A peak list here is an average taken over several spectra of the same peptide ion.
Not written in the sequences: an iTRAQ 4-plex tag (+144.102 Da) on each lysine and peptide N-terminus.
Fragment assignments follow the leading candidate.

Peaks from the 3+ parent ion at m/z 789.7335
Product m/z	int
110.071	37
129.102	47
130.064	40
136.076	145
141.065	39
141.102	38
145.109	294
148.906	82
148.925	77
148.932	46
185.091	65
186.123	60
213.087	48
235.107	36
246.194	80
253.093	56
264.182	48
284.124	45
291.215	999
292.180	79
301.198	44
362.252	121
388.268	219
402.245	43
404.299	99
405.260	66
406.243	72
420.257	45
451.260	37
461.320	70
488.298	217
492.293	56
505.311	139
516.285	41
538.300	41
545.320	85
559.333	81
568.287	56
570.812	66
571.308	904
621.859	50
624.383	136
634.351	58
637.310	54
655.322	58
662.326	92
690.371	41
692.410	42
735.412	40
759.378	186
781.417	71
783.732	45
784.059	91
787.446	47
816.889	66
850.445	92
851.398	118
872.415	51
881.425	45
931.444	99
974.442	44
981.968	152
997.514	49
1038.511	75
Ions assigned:
145.11  whole tag
264.18  a1+
291.22  y1+
292.18  b1+
405.26  b2+
406.24  y2+
488.30  b3-H2O+
505.31  y3+
571.31  y8++
634.35  y4+
735.41  b5+
759.38  y11++
781.42  y5+
783.73  p-H2O+++
784.06  p-NH3+++
816.89  y12++
850.45  b6+
872.42  y13-NH3++
931.44  y14++
981.97  y15++
1038.51  y16++
ID: FITTQDNFDGFRFEVDK (very strong)
Elemental formula: C103[13C]6H159N25[15N]2O32
Theoretical neutral mass: 2366.1786 Da
Residues whose order the peaks leave open: T4-Q5, N7-D9, G10-R12

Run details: Taxon: Plasmodium falciparum. The fragmentation method was HCD.